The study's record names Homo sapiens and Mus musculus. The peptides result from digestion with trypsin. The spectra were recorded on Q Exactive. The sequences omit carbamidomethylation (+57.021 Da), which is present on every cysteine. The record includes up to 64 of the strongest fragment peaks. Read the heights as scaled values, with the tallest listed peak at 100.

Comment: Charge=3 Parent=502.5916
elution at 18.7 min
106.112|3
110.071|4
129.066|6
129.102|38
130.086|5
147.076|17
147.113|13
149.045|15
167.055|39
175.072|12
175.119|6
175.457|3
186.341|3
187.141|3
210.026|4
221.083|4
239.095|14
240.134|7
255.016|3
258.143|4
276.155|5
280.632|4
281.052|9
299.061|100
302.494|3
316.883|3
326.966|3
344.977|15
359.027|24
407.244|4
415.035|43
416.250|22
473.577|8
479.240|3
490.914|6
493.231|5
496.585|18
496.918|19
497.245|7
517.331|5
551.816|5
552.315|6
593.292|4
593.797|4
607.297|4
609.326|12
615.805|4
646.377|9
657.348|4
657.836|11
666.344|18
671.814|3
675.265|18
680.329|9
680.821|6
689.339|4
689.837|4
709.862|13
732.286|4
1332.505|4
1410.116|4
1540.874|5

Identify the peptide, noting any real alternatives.
SSNDRDGKEKLEK
Reliability: 99%
Also possible: -

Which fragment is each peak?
{"147.113": "y1", "276.155": "y2", "517.331": "y4", "646.377": "y5", "416.250": "y7(2+)", "551.816": "y9(2+)", "609.326": "y10(2+)", "666.344": "y11(2+)", "709.862": "y12(2+)", "473.577": "y12(3+)", "175.072": "b2", "675.265": "b6", "732.286": "b7", "615.805": "b11(2+)", "680.329": "b12(2+)", "129.102": "y1-H2O", "130.086": "y1-NH3", "258.143": "y2-H2O", "407.244": "y7-H2O(2+)", "657.348": "y11-H2O(2+)", "657.836": "y11-NH3(2+)", "607.297": "b11-NH3(2+)", "671.814": "b12-NH3(2+)", "147.076": "a2", "496.585": "precursor-H2O(3+)", "496.918": "precursor-NH3(3+)", "552.315": "y9(2+) M+1"}